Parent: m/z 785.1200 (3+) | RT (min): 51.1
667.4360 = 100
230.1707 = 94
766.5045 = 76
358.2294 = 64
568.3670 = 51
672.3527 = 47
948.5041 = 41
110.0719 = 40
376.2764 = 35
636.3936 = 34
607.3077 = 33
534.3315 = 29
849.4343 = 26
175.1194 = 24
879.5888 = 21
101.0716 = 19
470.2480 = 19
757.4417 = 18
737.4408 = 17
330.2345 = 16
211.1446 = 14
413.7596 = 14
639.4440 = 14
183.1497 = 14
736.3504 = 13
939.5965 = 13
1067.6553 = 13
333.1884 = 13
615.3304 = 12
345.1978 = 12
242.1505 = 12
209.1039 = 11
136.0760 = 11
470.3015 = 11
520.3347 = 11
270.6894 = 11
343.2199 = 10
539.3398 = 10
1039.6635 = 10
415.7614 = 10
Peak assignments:
175.1194,y1 +R
333.1884,y3 +AS
470.2480,y4 +H
607.3077,y5 +H
736.3504,y6 +E
849.4343,y7 +L
948.5041,y8 +V
358.2294,b1 +(tmt)-Q
568.3670,b3 +PL
667.4360,b4 +V
766.5045,b5 +V
879.5888,b6 +L
330.2345,a1
639.4440,a4
183.1497,internal PL-CO
209.1039,internal HA
211.1446,internal PL
242.1505,internal LQ
101.0716,immonium Q
110.0719,immonium H
230.1707,intact tag
Proposed sequence: (tmt)-QPLVVLQGNNIVLEHHASR
Confidence: 0.99
Also possible: none found
Mods: a TMT 6/10/11-plex tag on the N-terminus
Chemical formula: C101[13C]4H174N31[15N]O29
Error: +6.5 ppm
Bond coverage: 12 of 18
Organism: Mus musculus
Measured neutral mass: 2352.338 Da

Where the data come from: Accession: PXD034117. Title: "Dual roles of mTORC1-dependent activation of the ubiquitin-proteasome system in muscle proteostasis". Taxon: Mus musculus. The sample: material: skeletal muscle. Digestion was done with trypsin. Note that the instrument was Q Exactive HF.